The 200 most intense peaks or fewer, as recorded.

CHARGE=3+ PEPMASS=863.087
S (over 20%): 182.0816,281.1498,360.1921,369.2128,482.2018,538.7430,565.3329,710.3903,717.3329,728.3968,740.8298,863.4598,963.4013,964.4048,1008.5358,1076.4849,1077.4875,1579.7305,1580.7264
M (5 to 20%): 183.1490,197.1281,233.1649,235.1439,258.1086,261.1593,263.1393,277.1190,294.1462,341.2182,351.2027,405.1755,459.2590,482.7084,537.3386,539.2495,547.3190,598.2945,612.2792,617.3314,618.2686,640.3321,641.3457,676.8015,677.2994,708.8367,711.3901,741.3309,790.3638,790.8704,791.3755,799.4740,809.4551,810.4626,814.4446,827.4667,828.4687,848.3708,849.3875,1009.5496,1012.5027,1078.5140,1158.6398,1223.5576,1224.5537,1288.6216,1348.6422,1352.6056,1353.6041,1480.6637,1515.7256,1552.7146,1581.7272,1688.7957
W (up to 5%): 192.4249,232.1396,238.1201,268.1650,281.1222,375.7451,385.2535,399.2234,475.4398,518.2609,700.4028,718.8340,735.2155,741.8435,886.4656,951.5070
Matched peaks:
m/z 182.0816: y(1)
m/z 281.1498: y(2)
m/z 640.3321: y(5)
m/z 1008.5358: y(9)
m/z 618.2686: b(5)
m/z 717.3329: b(6)
m/z 848.3708: b(7)
m/z 963.4013: b(8)
m/z 482.2018: b(8)++
m/z 1076.4849: b(9)
m/z 538.7430: b(9)++
m/z 1223.5576: b(10)
m/z 612.2792: b(10)++
m/z 1352.6056: b(11)
m/z 676.8015: b(11)++
m/z 1480.6637: b(12)
m/z 740.8298: b(12)++
m/z 1579.7305: b(13)
m/z 790.3638: b(13)++
m/z 263.1393: y(2)-H2O
m/z 1515.7256: b(13)-CH4SO
m/z 197.1281: internal VP
m/z 233.1649: internal LF-CO
m/z 258.1086: internal EQ
m/z 261.1593: internal LF
m/z 268.1650: internal PIG
m/z 277.1190: internal FE
m/z 360.1921: internal PVY
m/z 369.2128: internal PIGT
m/z 405.1755: internal FEQ
m/z 459.2590: internal PVYV
m/z 518.2609: internal LFEQ
m/z 565.3329: internal PIGTPV
m/z 539.2495: b(9)++ iso1
m/z 677.2994: b(11)++ iso1
m/z 741.3309: b(12)++ iso1
m/z 790.8704: b(13)++ iso1
m/z 791.3755: b(13)++ iso2
m/z 964.4048: b(8) iso1
m/z 1077.4875: b(9) iso1
m/z 1224.5537: b(10) iso1
m/z 1353.6041: b(11) iso1
m/z 1580.7264: b(13) iso1
m/z 1581.7272: b(13) iso2
What it could be:
- M(ox)RNEAVMDLFEQVPIGTPVYVY | very high, 99%
Monoisotopic mass: 2586.2498 Da
Backbone bonds with an ion: 12 of 21
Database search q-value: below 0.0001
Protein: ErfK/YbiS/YcfS/YnhG family protein (Pden_0522, A1AZE0)

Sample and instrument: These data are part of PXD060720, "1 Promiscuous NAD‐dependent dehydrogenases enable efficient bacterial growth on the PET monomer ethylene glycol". Organism(s): Paracoccus denitrificans SD1. The study asks which enzymes let Paracoccus denitrificans grow on the PET monomer ethylene glycol. Label-free whole-cell proteomics compared cells grown on ethylene glycol with cells grown on glyoxylate, and also profiled laboratory-evolved strains grown on ethylene glycol. Sample details: material: cells. Enzymatic digestion was performed using trypsin. For these measurements the instrument was Orbitrap Exploris 480 and fragmentation was done by HCD.